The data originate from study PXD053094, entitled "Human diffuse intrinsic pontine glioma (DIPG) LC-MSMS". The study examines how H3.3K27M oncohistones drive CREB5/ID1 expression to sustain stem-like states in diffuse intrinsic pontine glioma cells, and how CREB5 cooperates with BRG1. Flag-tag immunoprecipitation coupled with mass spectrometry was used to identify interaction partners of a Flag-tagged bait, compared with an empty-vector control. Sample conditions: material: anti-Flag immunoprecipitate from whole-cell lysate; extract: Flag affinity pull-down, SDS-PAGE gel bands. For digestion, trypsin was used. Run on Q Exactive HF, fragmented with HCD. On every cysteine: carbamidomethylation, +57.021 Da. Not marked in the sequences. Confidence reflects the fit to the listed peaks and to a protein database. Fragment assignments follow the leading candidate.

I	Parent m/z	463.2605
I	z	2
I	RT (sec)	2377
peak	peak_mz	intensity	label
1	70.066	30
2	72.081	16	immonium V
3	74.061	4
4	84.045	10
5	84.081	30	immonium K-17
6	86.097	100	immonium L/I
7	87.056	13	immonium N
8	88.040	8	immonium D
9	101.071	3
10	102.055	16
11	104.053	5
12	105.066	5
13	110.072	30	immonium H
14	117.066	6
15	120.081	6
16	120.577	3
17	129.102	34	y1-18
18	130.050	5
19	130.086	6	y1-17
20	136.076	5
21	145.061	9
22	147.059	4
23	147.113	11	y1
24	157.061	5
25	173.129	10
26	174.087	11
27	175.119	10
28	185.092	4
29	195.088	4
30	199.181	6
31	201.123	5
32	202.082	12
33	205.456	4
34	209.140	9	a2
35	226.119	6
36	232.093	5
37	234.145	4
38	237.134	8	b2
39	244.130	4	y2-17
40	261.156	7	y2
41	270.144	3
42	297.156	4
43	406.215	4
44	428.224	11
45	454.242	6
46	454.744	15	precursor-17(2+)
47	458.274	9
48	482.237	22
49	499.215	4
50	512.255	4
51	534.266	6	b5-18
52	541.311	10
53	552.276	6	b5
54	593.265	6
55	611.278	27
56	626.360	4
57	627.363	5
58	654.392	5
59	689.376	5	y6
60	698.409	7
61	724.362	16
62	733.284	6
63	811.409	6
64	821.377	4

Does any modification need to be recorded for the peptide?
No.

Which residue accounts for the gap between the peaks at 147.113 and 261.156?
Observed difference: 114.043. Matching residue: asparagine (N). Residue mass: 114.043.

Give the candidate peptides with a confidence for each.
1. HVDSIINK [very likely, 95%]